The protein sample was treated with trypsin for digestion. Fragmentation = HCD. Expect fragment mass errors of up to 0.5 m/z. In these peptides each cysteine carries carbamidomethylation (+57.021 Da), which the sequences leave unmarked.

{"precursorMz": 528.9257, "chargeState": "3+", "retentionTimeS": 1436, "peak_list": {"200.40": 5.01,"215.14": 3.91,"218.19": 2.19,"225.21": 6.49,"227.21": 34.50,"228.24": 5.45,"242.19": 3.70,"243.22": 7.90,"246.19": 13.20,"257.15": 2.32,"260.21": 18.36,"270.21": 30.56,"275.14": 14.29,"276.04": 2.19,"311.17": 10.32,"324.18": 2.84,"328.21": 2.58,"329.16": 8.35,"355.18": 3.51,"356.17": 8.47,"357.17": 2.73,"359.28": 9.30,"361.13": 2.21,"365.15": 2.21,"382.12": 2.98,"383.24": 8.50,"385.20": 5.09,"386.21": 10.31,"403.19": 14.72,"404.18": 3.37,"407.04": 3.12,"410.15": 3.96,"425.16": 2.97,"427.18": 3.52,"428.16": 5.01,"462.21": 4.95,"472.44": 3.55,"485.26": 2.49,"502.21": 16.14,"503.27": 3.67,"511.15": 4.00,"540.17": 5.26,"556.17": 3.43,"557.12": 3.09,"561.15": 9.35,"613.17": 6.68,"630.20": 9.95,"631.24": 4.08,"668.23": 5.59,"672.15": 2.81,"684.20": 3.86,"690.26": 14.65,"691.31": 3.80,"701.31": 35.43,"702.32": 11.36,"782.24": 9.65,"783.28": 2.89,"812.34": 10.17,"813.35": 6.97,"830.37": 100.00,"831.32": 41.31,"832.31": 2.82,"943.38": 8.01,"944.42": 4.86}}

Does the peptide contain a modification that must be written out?
None.

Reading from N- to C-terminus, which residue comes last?
Residue: arginine (R).

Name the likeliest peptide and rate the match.
HSVTDQNIEVTDAR
Estimated probability: 0.99

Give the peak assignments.
690.26 y6
246.19 y2
782.24 b7
561.15 y5
225.21 b2
668.23 b6
540.17 b5
462.21 y4
691.31 y6 M+1
425.16 b4
783.28 b7 M+1
324.18 b3
361.13 y3

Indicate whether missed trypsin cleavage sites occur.
None present.